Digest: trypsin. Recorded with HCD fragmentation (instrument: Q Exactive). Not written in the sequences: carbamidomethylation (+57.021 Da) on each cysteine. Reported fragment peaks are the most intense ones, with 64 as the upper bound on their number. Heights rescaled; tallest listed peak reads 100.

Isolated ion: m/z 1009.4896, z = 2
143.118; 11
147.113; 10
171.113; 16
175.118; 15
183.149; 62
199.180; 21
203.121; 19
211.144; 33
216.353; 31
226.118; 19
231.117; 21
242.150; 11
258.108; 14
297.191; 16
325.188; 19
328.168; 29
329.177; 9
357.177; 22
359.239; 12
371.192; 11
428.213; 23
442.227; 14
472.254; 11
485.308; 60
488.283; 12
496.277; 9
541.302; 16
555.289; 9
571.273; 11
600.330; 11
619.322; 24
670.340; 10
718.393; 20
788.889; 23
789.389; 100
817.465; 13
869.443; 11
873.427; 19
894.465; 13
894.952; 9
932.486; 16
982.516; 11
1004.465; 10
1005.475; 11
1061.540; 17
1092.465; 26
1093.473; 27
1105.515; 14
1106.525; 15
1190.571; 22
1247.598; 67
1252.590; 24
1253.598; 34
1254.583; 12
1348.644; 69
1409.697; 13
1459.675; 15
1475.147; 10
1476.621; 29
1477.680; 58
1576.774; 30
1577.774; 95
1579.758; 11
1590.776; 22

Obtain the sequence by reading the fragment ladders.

Converting the precursor at m/z 1009.4896 (2+) to neutral mass gives 2016.965 Da.

y series (read from the C-terminus; start 19.018, water plus a proton):
y1 175.118: +156.100 = R
y3 359.239: +184.121 = a gap, perhaps A + L/I
y4 488.283: +129.044 = E
y5 619.322: +131.039 = M
y6 718.393: +99.071 = V
y7 817.465: +99.072 = V
y8 932.486: +115.021 = D
y9 1061.540: +129.054 = E
y10 1190.571: +129.031 = E
y11 1247.598: +57.027 = G
y12 1348.644: +101.046 = T
y13 1477.680: +129.036 = E
y14 1590.776: +113.096 = L/I
The whole peptide (MH+) lies 427.20 above the last y ion, matching an unresolved gap

Take a proton (1.007) as the start and read the b series from the N-terminus:
b2 171.113: +170.106 = a gap, perhaps A + V, or G + L/I
b3 242.150: +71.037 = A
b4 357.177: +115.027 = D
b5 428.213: +71.036 = A
b6 541.302: +113.089 = L/I
b7 670.340: +129.038 = E

Reading, N- to C-terminus: {170.106}ADALETGEEDVVME{184.121}R (unresolved stretches are given as masses). Mass does not tell L from I, so L stands for either.

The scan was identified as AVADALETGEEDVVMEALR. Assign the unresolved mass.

AV weighs 170.106, for the gap of 170.106.
AL weighs 184.121, for the gap of 184.121.
Its calculated mass is 2016.967 Da, and the precursor gives 2016.965.

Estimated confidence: very strong
Marked peaks: a2 at 143.118; b2 at 171.113; y1 at 175.118; b3 at 242.150; ADA internal at 258.108; b4 at 357.177; y3 at 359.239; ADAL internal at 371.192; b5 at 428.213; y4 at 488.283; b6 at 541.302; y5 at 619.322; b7 at 670.340; y6 at 718.393; y7 at 817.465; y8 at 932.486; y9 at 1061.540; y10 at 1190.571; y11 at 1247.598; y12 at 1348.644; y13-H2O at 1459.675; y13 at 1477.680; y14 at 1590.776